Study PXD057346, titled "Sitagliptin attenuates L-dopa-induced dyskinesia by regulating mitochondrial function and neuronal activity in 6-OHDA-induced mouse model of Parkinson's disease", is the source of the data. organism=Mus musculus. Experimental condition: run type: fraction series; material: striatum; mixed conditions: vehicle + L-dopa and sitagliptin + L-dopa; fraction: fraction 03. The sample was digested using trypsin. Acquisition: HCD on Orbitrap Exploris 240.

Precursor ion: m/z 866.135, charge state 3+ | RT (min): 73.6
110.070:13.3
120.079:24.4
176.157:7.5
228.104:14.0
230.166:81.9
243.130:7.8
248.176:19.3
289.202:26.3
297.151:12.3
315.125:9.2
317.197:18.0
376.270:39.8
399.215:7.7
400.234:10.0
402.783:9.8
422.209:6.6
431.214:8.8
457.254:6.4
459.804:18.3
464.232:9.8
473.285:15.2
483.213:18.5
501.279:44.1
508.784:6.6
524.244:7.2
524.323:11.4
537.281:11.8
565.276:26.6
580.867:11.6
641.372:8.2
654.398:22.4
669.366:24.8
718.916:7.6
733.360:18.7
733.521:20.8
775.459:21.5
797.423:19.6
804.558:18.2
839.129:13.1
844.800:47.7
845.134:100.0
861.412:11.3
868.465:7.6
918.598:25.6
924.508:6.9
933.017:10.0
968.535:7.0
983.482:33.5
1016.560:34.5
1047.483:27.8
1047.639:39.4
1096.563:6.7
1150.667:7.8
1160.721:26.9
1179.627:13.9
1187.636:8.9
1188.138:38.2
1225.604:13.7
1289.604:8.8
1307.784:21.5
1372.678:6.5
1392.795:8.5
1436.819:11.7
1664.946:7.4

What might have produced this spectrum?
- (+229.16)-SM(+15.99)TPAQADLEFLENAK(+229.16)K(+229.16), 0.99

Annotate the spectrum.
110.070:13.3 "?"
120.079:24.4 "immonium F"
176.157:7.5 "?"
228.104:14.0 "?"
230.166:81.9 "cleaved tag"
243.130:7.8 "internal LE"
248.176:19.3 "?"
289.202:26.3 "a1"
297.151:12.3 "internal PAQ"
315.125:9.2 "internal QAD"
317.197:18.0 "b1"
376.270:39.8 "y1"
399.215:7.7 "?"
400.234:10.0 "b2-CH4SO"
402.783:9.8 "y3²⁺"
422.209:6.6 "?"
431.214:8.8 "?"
457.254:6.4 "?"
459.804:18.3 "y4²⁺"
464.232:9.8 "b2"
473.285:15.2 "?"
483.213:18.5 "internal PAQAD"
501.279:44.1 "b3-CH4SO"
508.784:6.6 "?"
524.244:7.2 "?"
524.323:11.4 "y5²⁺"
537.281:11.8 "a3"
565.276:26.6 "b3"
580.867:11.6 "y6²⁺"
641.372:8.2 "?"
654.398:22.4 "y7²⁺"
669.366:24.8 "b5-CH4SO"
718.916:7.6 "y8²⁺"
733.360:18.7 "b5"
733.521:20.8 "y2"
775.459:21.5 "y9²⁺"
797.423:19.6 "b6-CH4SO"
804.558:18.2 "y3"
839.129:13.1 "?"
844.800:47.7 "prec-CH4SO³⁺"
845.134:100.0 "prec-CH4SO³⁺+i"
861.412:11.3 "b6"
868.465:7.6 "b7-CH4SO"
918.598:25.6 "y4"
924.508:6.9 "?"
933.017:10.0 "?"
968.535:7.0 "?"
983.482:33.5 "b8-CH4SO"
1016.560:34.5 "y14²⁺"
1047.483:27.8 "b8"
1047.639:39.4 "y5"
1096.563:6.7 "b9-CH4SO"
1150.667:7.8 "?"
1160.721:26.9 "y6"
1179.627:13.9 "?"
1187.636:8.9 "?"
1188.138:38.2 "?"
1225.604:13.7 "b10-CH4SO"
1289.604:8.8 "b10"
1307.784:21.5 "y7"
1372.678:6.5 "b11-CH4SO"
1392.795:8.5 "?"
1436.819:11.7 "y8"
1664.946:7.4 "y10"

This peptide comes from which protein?
Protein 4.1 (Epb41, P48193), residues 377 to 393.

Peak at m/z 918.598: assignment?
The peak at m/z 918.598 is y4: the last 4 residues (NAKK), charge 1+.

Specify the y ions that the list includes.
y1, y2, y3, y4, y5, y6, y7, y8, y9, y10 and y14.